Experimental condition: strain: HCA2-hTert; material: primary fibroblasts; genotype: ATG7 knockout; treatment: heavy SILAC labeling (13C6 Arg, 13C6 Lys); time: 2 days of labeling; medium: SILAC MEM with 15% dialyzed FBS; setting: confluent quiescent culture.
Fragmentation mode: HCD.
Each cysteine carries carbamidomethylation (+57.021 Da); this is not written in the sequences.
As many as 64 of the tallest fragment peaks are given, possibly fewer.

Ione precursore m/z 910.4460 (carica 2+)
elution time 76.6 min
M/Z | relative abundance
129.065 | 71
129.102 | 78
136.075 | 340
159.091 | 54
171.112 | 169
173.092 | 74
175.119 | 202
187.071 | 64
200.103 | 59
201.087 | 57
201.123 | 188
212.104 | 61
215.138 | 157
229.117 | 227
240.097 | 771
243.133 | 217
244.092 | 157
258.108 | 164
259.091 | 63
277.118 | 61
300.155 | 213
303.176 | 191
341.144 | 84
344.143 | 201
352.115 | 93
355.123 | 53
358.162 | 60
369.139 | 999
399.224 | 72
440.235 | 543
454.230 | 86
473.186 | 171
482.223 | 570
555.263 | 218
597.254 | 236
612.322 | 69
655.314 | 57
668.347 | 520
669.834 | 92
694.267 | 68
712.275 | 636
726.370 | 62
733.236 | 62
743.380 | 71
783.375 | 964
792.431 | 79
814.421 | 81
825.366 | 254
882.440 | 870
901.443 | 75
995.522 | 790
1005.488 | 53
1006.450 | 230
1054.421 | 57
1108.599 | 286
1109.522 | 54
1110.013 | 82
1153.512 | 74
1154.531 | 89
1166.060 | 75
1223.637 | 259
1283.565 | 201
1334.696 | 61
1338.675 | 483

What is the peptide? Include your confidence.
(pyro)-QQELDDLLVDLDHQR
P(correct): 0.99

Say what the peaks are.
* 175.119 = y1
* 201.123 = int(LD-CO)
* 212.104 = a2
* 215.138 = int(EL-CO)
* 229.117 = int(LD)
* 240.097 = b2
* 243.133 = int(EL)
* 258.108 = int(QE)
* 303.176 = y2
* 341.144 = a3
* 344.143 = int(LDD)
* 352.115 = b3-NH3
* 358.162 = int(ELD)
* 369.139 = b3
* 440.235 = y3
* 454.230 = a4
* 473.186 = int(ELDD)
* 482.223 = b4
* 555.263 = y4
* 597.254 = b5
* 612.322 = y10++
* 668.347 = y5
* 669.834 = y11++
* 694.267 = b6-H2O
* 712.275 = b6
* 726.370 = y12++
* 783.375 = y6
* 825.366 = b7
* 882.440 = y7
* 901.443 = parent-H2O++
* 995.522 = y8
* 1108.599 = y9
* 1223.637 = y10
* 1338.675 = y11

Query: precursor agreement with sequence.
Calculated m/z 910.4447 implies an error of +1.5 ppm.

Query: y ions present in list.
y1, y2, y3, y4, y5, y6, y7, y8, y9, y10, y11 and y12.

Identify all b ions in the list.
b2, b3, b4, b5, b6 and b7.

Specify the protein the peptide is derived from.
Myosin-9 (MYH9, P35579), residues 1419 to 1433.